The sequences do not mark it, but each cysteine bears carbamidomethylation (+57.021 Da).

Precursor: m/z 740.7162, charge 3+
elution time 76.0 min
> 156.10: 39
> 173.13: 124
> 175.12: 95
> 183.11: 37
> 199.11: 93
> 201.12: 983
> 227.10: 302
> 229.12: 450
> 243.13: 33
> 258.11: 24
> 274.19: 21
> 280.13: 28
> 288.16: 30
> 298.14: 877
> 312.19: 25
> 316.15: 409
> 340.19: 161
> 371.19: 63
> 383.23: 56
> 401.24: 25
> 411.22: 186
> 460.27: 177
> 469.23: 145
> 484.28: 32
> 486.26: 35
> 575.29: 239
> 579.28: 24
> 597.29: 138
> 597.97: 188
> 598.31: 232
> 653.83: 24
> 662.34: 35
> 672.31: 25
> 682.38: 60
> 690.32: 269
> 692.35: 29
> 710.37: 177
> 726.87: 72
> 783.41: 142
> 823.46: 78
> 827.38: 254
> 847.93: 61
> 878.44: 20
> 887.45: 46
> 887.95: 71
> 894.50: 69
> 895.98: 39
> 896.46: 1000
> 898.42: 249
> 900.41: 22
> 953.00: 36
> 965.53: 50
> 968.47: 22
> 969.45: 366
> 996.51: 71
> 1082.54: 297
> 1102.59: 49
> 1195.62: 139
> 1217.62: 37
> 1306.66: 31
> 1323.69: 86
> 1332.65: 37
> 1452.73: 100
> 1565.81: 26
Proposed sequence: DISIPEIEQLLAAHN(deam)DWVR (prob. 99%)
Calculated monoisotopic mass: 2219.1222 Da | Precursor error: +2.0 ppm | Precursor neutral mass: 2219.127 Da | Order not fixed by the main ion series: D1-I2
Peak assignments:
175.12 → y1
199.11 → internal PE-CO
201.12 → a2
227.10 → internal PE
229.12 → b2
243.13 → internal EI
258.11 → internal EQ
274.19 → y2
298.14 → b3-H2O
316.15 → b3
340.19 → internal IPE
371.19 → internal IEQ
411.22 → b4-H2O
460.27 → y3
469.23 → internal PEIE
484.28 → internal IEQL
575.29 → y4
597.29 → internal PEIEQ
653.83 → y11-NH3 2+
662.34 → y11 2+
672.31 → y5-H2O
690.32 → y5
710.37 → internal PEIEQL
726.87 → y12 2+
783.41 → y13 2+
827.38 → y6
847.93 → y14 2+
887.45 → y15-H2O 2+
887.95 → y15-NH3 2+
896.46 → y15 2+
898.42 → y7
953.00 → y16 2+
969.45 → y8
996.51 → y17 2+
1082.54 → y9
1195.62 → y10
1306.66 → y11-NH3
1323.69 → y11
1452.73 → y12
1565.81 → y13

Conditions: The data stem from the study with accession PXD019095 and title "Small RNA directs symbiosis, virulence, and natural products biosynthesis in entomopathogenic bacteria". Organism of origin: Photorhabdus laumondii. For digestion, trypsin was used. Instrument for these spectra: Q Exactive.